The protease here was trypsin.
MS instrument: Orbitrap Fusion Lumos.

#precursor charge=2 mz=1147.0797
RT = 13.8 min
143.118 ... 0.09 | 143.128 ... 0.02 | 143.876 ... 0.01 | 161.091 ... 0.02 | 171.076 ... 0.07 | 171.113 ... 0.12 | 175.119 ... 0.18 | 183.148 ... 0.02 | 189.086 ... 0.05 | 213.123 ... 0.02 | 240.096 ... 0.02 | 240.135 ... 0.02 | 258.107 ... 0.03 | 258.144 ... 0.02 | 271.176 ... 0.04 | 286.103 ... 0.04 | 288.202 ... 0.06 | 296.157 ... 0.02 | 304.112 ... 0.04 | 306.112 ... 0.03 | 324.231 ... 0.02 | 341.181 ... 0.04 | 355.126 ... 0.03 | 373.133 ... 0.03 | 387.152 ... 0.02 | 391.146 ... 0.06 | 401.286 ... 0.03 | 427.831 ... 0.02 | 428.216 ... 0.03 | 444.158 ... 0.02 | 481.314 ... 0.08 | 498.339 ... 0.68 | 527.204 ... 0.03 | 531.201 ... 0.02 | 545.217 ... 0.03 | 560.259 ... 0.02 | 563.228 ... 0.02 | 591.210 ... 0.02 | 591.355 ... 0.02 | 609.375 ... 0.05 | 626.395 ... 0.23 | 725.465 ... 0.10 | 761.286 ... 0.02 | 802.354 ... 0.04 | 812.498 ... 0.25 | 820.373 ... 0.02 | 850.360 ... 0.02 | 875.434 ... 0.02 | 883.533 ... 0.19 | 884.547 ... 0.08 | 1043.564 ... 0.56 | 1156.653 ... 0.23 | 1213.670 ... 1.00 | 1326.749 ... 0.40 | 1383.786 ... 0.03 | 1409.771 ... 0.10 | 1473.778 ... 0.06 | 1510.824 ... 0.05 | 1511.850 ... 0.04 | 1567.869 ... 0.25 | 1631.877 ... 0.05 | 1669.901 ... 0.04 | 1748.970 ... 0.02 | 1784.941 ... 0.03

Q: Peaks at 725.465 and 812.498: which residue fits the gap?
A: Difference 87.033, in line with serine (S) (residue mass 87.032).

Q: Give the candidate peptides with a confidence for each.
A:
1) AVSTSDTGTM(ox)LGLC(cam)ASVQPLLR (99%)

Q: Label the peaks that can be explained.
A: 143.118: a(2); 161.091: int(ST-CO); 171.076: int(ST-H2O); 171.113: b(2); 175.119: y(1); 189.086: int(ST); 240.135: b(3)-H2O; 258.144: b(3); 271.176: y(2)-NH3; 286.103: int(TSD-H2O); 288.202: y(2); 304.112: int(TSD); 306.112: int(GTM(ox)); 341.181: b(4)-H2O; 391.146: int(STSD); 401.286: y(3); 428.216: b(5)-H2O; 481.314: y(4)-NH3; 498.339: y(4); 609.375: y(5)-NH3; 626.395: y(5); 725.465: y(6); 802.354: b(9)-H2O; 812.498: y(7); 820.373: b(9); 883.533: y(8); 1043.564: y(9); 1156.653: y(10); 1213.670: y(11); 1326.749: y(12); 1473.778: y(13); 1567.869: y(15)-CH4SO

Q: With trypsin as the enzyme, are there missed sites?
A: Missed cleavages: none.

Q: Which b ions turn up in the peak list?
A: b2, b3 and b9.

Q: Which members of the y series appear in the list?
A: y1, y2, y3, y4, y5, y6, y7, y8, y9, y10, y11, y12 and y13.